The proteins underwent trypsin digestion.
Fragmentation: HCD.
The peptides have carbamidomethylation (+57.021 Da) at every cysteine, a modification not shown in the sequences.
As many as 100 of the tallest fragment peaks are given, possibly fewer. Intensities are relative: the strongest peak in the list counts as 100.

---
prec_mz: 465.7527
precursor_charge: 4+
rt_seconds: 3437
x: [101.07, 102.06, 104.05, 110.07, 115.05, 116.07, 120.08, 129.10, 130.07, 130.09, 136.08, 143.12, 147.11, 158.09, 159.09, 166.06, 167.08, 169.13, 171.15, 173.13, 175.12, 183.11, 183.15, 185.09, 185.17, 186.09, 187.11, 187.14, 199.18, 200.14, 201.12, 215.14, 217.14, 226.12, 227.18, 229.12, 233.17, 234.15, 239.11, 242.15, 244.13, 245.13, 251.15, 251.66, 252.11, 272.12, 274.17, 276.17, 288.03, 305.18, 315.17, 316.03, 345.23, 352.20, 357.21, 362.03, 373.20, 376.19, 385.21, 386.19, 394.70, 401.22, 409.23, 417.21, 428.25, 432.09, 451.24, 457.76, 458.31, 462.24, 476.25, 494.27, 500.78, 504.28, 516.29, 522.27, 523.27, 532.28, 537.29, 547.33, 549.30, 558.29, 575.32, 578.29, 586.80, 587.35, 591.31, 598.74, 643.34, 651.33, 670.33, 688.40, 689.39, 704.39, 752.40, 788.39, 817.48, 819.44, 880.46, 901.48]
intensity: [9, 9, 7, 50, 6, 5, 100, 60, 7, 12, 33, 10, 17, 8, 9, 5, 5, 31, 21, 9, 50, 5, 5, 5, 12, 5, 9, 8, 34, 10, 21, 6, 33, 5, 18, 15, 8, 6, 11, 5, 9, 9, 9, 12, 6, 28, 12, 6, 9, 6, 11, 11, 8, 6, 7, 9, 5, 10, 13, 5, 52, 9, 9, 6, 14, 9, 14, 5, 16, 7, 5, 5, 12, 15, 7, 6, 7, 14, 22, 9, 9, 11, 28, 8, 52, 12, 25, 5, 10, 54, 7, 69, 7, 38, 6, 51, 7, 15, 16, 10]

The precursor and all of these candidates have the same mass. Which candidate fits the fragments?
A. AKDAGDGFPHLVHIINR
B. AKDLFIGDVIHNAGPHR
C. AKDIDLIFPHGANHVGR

Choice B, AKDLFIGDVIHNAGPHR. b and y ions matched in the spectrum: 3 for A, 17 for B and 4 for C.

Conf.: secure
Explained peaks: 110.07 (imm H), 120.08 (imm F), 158.09 (y1-NH3), 175.12 (y1), 183.11 (b2-NH3), 186.09 (internal NA), 200.14 (b2), 201.12 (internal DL-CO), 226.12 (internal AGP), 229.12 (internal DL), 244.13 (internal KD), 251.15 (internal IH), 252.11 (internal HN), 272.12 (internal GDV), 315.17 (b3), 357.21 (internal KDL), 376.19 (internal DLF), 385.21 (internal IGDV), 386.19 (y7-NH3++), 394.70 (y7++), 409.23 (y3), 428.25 (b4), 451.24 (y8++), 500.78 (y9++), 504.28 (internal KDLF), 537.29 (y5), 547.33 (a5), 558.29 (y10++), 575.32 (b5), 578.29 (y11-NH3++), 586.80 (y11++), 643.34 (y12++), 651.33 (y6), 688.40 (b6), 788.39 (y7), 901.48 (y8)